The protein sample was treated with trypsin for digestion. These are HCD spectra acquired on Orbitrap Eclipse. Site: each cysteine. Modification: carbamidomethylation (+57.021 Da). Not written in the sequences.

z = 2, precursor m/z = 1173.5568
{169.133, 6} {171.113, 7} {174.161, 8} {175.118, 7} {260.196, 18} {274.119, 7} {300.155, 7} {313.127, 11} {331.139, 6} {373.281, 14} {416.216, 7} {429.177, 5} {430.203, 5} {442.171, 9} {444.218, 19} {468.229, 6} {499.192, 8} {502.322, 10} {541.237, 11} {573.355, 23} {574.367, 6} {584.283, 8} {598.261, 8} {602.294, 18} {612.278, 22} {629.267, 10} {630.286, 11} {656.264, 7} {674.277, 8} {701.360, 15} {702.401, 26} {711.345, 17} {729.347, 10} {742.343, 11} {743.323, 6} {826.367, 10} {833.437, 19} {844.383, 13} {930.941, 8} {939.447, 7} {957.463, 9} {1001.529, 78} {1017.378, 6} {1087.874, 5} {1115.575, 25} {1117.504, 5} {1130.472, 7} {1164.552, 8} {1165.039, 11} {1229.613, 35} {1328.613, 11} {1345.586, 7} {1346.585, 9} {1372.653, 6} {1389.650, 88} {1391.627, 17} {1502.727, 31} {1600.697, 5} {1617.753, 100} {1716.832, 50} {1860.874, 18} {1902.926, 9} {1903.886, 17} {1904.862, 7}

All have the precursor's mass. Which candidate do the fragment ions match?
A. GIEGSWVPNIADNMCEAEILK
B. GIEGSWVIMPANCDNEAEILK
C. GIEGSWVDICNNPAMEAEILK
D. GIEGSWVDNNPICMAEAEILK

C

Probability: 99%
Interpreted peaks:
260.196  y2
373.281  y3
502.322  y4
573.355  y5
702.401  y6
833.437  y7
1001.529  y9
1115.575  y10
1229.613  y11
1389.650  y12
1502.727  y13
1617.753  y14
1716.832  y15
1902.926  y16
171.113  b2
300.155  b3
630.286  b6
729.347  b7
844.383  b8
957.463  b9
1117.504  b10
1345.586  b12
612.278  b6-H2O
711.345  b7-H2O
826.367  b8-H2O
939.447  b9-H2O
602.294  a6
701.360  a7
1164.552  precursor-H2O²⁺
1165.039  precursor-NH3²⁺
274.119  internal-SW
313.127  internal-GSW-H2O
331.139  internal-GSW
429.177  internal-PAME
1346.585  b12 13C